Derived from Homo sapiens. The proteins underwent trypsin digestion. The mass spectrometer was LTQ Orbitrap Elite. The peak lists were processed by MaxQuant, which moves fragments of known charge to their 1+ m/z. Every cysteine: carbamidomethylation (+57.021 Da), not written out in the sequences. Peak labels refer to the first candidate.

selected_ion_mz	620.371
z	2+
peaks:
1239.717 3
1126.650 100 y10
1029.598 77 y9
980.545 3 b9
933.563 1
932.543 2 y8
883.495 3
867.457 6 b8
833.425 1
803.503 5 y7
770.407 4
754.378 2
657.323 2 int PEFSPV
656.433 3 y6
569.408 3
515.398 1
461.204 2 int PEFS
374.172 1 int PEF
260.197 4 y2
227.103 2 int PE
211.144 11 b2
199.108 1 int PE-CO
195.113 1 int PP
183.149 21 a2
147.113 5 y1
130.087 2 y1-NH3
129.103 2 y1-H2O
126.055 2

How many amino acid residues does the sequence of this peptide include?
Number of residues: 11.

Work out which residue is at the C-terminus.
Lysine [K].

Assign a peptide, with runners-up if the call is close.
LPPEFSPVIIK, high

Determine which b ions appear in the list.
b2, b8 and b9.